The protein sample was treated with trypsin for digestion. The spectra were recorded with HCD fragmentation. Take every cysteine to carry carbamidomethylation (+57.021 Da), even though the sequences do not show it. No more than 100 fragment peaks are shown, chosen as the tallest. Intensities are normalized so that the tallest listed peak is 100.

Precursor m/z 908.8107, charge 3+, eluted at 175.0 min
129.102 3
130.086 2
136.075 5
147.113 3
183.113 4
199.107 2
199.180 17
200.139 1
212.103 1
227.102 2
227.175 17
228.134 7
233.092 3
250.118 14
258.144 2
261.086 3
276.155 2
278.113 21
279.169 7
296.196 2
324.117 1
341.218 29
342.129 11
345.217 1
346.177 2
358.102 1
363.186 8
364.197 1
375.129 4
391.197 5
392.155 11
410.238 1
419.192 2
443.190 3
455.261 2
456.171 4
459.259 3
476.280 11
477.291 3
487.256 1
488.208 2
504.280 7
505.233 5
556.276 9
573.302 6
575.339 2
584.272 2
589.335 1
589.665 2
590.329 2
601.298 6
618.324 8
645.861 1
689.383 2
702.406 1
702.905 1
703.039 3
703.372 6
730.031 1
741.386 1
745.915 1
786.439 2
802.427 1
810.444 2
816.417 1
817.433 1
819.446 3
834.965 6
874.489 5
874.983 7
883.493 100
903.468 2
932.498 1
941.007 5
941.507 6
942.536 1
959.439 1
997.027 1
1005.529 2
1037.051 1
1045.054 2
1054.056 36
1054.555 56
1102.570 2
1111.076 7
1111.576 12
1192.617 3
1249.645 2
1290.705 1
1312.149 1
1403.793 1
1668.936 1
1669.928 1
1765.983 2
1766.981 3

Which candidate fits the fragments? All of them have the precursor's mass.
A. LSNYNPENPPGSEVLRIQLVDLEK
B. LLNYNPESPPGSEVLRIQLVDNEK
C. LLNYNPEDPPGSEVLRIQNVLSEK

Answer C: LLNYNPEDPPGSEVLRIQNVLSEK. Ion matches (b and y): 3 for A, 13 for B and 21 for C.

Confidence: 0.99
What each peak is:
mz,ion
147.113,y1
276.155,y2
363.186,y3
575.339,y5
689.383,y6
817.433,y7
786.439,y14^2+
1668.936,y15
834.965,y15^2+
1765.983,y16
883.493,y16^2+
941.007,y17^2+
1005.529,y18^2+
1054.056,y19^2+
1111.076,y20^2+
1192.617,y21^2+
227.175,b2
341.218,b3
504.280,b4
618.324,b5
959.439,b8
129.102,y1-H2O
130.086,y1-NH3
258.144,y2-H2O
279.169,y5-H2O^2+
874.489,y16-H2O^2+
874.983,y16-NH3^2+
932.498,y17-NH3^2+
1045.054,y19-H2O^2+
1102.570,y20-NH3^2+
487.256,b4-NH3
601.298,b5-NH3
199.180,a2
590.329,a5
199.107,PE-CO internal
200.139,LN-CO internal
212.103,NP internal
227.102,PE internal
228.134,LN internal
250.118,NY-CO internal
278.113,NY internal
324.117,PED-H2O internal
342.129,PED internal
391.197,LNY internal
392.155,NYN internal
455.261,IQNV internal
456.171,NPED internal
136.075,imm. Y
941.507,y17^2+ M+1
1054.555,y19^2+ M+1
1111.576,y20^2+ M+1
1669.928,y15 M+1
1766.981,y16 M+1